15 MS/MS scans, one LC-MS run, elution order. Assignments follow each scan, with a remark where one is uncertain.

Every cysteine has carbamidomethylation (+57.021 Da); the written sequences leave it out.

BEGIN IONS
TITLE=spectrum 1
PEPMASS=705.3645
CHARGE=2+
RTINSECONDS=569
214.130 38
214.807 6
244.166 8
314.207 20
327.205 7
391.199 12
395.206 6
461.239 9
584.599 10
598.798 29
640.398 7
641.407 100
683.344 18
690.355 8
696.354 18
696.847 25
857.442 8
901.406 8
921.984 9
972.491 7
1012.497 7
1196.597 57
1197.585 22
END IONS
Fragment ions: 395.206 [y3], 1012.497 [y9], 1196.597 [y11], 598.798 [y11^2], 214.130 [b2], 857.442 [b8], 696.354 [precursor-18^2], 696.847 [precursor-17^2]
Proposed sequence: GRPSGTTK[+72.0211]SAGYR
Match probability: 35%

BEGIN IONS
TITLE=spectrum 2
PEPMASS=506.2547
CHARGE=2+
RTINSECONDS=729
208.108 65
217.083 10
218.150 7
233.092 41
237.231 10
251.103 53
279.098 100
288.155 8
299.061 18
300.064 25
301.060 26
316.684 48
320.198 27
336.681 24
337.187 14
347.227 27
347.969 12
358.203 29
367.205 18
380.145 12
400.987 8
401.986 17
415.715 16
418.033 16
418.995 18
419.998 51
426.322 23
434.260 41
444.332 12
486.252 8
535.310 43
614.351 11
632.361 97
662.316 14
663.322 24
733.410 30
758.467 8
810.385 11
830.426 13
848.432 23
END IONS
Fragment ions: 347.227 [y2], 434.260 [y3], 535.310 [y4], 632.361 [y5], 316.684 [y5^2], 733.410 [y6], 367.205 [y6^2], 848.432 [y7], 279.098 [b2], 380.145 [b3], 614.351 [y5-18], 358.203 [y6-18^2], 830.426 [y7-18], 415.715 [y7-18^2], 251.103 [a2], 217.083 [DT internal], 288.155 [SK[+72.0211] internal], 486.252 [PTSK[+72.0211] internal]
Proposed sequence: YDTPTSK[+72.0211]K
Match probability: 80%
Lower-ranked matches: YDTPTSKK[+72.0211] - 5%
From protein: Histone-lysine N-methyltransferase SETD2 (SETD2, Q9BYW2)

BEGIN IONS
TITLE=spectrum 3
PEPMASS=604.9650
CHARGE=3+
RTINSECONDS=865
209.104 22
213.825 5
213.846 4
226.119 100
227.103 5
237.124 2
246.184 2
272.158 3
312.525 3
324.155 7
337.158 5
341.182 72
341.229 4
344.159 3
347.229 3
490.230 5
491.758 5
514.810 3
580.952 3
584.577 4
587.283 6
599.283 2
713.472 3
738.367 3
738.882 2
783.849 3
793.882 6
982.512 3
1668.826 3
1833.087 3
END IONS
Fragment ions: 246.184 [y2], 713.472 [y6], 514.810 [y8^2], 738.367 [y12^2], 580.952 [y14^3], 209.104 [b2], 337.158 [b3], 783.849 [b13^2], 793.882 [y13-17^2]
Proposed sequence: AHQCGDDDK[+72.0211]TRPLVK as its M+1 isotope
Match probability: 40%

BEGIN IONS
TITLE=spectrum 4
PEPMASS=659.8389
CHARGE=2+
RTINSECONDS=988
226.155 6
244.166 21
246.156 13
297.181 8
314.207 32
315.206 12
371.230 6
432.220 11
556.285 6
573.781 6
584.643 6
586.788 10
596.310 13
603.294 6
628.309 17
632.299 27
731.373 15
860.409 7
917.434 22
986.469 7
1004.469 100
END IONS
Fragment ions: 246.156 [y2], 432.220 [y4], 632.299 [y6], 731.373 [y7], 860.409 [y8], 917.434 [y9], 1004.469 [y10], 314.207 [b2], 297.181 [b2-17]
Proposed sequence: IK[+72.0211]SGEVAEGEAR as its M+1 isotope
Match probability: 90%
Bonds covered: 7 of 11
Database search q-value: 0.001
From protein: E3 SUMO-protein ligase CBX4 (CBX4, O00257)

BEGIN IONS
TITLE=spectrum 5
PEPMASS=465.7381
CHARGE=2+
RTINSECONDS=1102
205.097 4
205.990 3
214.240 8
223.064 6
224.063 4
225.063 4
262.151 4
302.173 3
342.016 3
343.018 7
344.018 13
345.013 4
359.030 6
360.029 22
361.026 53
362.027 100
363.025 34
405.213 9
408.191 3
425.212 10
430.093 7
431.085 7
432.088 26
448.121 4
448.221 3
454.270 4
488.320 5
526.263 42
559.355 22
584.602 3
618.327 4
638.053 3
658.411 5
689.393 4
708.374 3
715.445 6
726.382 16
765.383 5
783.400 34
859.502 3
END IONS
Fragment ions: 262.151 [y2], 425.212 [y3], 526.263 [y4], 726.382 [y5], 783.400 [y6], 205.097 [b2], 405.213 [b3], 408.191 [y3-17], 708.374 [y5-18], 765.383 [y6-18]
Proposed sequence: FGK[+72.0211]TYSR
Match probability: 75%

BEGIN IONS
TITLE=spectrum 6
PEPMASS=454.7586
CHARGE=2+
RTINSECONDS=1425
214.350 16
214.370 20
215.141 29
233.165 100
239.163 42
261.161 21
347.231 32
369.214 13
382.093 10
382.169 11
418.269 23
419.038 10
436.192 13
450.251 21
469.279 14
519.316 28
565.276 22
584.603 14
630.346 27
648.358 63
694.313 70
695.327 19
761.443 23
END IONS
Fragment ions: 347.231 [y2], 418.269 [y3], 519.316 [y4], 648.358 [y5], 761.443 [y6], 261.161 [b2], 630.346 [y5-18], 233.165 [a2]
Proposed sequence: FLETAK[+72.0211]K
Match probability: 85%
Lower-ranked matches: FLETAKK[+72.0211] - 5%
Error: +1.3 ppm
Bonds covered: 5 of 6
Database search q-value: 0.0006
From protein: Probable JmjC domain-containing histone demethylation protein 2C (JMJD1C, Q15652)

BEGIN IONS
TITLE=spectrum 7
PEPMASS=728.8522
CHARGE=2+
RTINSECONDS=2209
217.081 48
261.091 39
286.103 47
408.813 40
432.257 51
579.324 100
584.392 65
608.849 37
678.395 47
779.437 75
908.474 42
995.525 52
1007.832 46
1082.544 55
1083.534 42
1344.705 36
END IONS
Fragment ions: 432.257 [y3], 579.324 [y4], 678.395 [y5], 779.437 [y6], 908.474 [y7], 995.525 [y8], 1082.544 [y9], 217.081 [DT internal]
Proposed sequence: ASDTSSETVFGK[+72.0211]R
Match probability: 90%
Error: +3.9 ppm
Bonds covered: 7 of 12
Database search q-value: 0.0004
From protein: Leucine zipper protein 1 (LUZP1, Q86V48)

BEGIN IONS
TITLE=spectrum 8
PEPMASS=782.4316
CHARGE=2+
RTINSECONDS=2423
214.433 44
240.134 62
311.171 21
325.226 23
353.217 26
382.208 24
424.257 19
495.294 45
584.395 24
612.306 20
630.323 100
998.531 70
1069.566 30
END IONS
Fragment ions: 630.323 [y8], 998.531 [y11], 1069.566 [y12], 240.134 [b3], 353.217 [b4], 424.257 [b5], 495.294 [b6], 612.306 [y8-18], 325.226 [a4], 311.171 [AAAP internal]
Proposed sequence: PAALAAAPAK[+72.0211]PGGAGGSK
Match probability: 40%

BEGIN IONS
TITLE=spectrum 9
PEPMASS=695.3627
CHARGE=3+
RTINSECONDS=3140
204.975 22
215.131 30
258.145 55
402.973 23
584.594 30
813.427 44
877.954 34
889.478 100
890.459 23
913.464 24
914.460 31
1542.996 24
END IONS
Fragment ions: 889.478 [y8], 813.427 [y14^2], 877.954 [y15^2], 913.464 [y16^2], 258.145 [b3]
Proposed sequence: SGLAESSSKFK[+72.0211]PTQSSLTR as its M+1 isotope
Match probability: 25%
Lower-ranked matches: SGLAESSSK[+72.0211]FKPTQSSLTR as its M+1 isotope - 15%

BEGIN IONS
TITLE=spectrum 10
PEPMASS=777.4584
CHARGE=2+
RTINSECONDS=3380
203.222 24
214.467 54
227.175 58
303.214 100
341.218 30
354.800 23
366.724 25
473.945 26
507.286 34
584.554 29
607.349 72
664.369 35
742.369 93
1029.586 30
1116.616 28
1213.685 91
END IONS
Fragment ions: 303.214 [y2], 1213.685 [y10], 607.349 [y10^2], 664.369 [y11^2], 227.175 [b2], 341.218 [b3], 507.286 [b5-18]
Proposed sequence: LLNPSLQK[+72.0211]VADKR
Match probability: 30%

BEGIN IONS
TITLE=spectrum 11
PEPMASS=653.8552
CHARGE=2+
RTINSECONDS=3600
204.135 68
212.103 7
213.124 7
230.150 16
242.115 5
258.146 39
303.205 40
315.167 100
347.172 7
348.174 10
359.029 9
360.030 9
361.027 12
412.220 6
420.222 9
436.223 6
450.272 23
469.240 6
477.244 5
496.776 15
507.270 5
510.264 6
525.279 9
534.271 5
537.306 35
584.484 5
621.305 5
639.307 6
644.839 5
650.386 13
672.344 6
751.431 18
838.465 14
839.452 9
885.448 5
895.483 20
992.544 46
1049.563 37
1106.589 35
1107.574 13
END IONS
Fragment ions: 204.135 [y2], 303.205 [y3], 450.272 [y4], 537.306 [y5], 650.386 [y6], 751.431 [y7], 838.465 [y8], 895.483 [y9], 992.544 [y10], 496.776 [y10^2], 1049.563 [y11], 525.279 [y11^2], 1106.589 [y12], 258.146 [b2], 315.167 [b3], 412.220 [b4], 469.240 [b5], 639.307 [b7-18], 420.222 [b9-18^2], 230.150 [a2], 644.839 [precursor-18^2], 212.103 [GGP internal], 242.115 [PGS internal]
Proposed sequence: K[+72.0211]GGPGSTLSFVGK
Match probability: 75%

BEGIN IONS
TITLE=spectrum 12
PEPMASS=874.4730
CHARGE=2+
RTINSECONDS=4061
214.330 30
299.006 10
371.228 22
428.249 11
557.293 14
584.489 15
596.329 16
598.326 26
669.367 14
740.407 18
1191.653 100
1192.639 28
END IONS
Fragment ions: 598.326 [y6], 669.367 [y7], 740.407 [y8], 1191.653 [y13], 596.329 [y13^2], 371.228 [b3], 428.249 [b4], 557.293 [b5]
Proposed sequence: K[+72.0211]GLGEPGPSLAAPTPGAR
Match probability: 40%

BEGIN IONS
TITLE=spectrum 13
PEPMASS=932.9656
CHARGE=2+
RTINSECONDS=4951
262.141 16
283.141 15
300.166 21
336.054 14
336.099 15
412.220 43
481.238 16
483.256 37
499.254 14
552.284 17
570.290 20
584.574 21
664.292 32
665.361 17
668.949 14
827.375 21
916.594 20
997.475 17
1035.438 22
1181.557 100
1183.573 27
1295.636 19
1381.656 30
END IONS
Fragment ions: 262.141 [y2], 664.292 [y5], 827.375 [y6], 997.475 [y8], 1181.557 [y10], 1381.656 [y12], 283.141 [b3], 483.256 [b4], 570.290 [b5], 552.284 [b5-18], 665.361 [b6-18], 412.220 [PNK[+72.0211] internal], 499.254 [PNK[+72.0211]S internal]
Proposed sequence: APNK[+72.0211]SLPSAVYCIEDK as its M+1 isotope
Match probability: 90%
Bonds covered: 8 of 15
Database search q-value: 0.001
From protein: U4/U6.U5 tri-snRNP-associated protein 1 (SART1, O43290)

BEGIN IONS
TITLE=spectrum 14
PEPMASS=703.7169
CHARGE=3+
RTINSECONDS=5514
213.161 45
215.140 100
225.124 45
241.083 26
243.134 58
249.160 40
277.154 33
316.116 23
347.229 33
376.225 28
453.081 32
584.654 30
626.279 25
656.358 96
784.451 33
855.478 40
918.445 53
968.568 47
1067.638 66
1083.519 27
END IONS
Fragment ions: 347.229 [y2], 656.358 [y5], 784.451 [y6], 855.478 [y7], 968.568 [y8], 1067.638 [y9], 243.134 [b2], 225.124 [b2-18], 215.140 [a2]
Proposed sequence: EIEGEEIEIVLAKPPDK[+72.0211]K
Match probability: 40%

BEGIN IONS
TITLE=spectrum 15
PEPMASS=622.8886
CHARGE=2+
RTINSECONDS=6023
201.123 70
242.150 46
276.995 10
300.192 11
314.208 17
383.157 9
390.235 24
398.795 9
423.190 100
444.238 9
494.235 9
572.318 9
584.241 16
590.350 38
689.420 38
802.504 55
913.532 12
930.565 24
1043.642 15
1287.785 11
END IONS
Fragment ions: 390.235 [y4], 590.350 [y5], 689.420 [y6], 802.504 [y7], 930.565 [y8], 1043.642 [y9], 201.123 [b2], 314.208 [b3], 913.532 [y8-17], 242.150 [LQ internal], 300.192 [VK[+72.0211] internal]
Proposed sequence: SLLQLVK[+72.0211]TAAK as its M+1 isotope
Match probability: 90%
Bonds covered: 6 of 10
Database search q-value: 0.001
From protein: Ubinuclein-1 (UBN1, Q9NPG3)

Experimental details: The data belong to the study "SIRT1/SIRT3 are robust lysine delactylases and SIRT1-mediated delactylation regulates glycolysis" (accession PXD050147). The analysed material came from Homo sapiens. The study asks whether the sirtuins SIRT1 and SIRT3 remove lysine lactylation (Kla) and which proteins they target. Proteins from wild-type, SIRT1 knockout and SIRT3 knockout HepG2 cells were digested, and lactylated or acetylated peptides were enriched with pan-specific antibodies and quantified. Recorded for this sample: strain: HepG2; material: cells; health: hepatoblastoma; genotype: SIRT1 knockout; extract: lysine lactylation peptide enrichment (pan anti-Kla). Digestion of the proteins employed trypsin. Peptides were fragmented with HCD and the spectra were recorded on Q Exactive HF.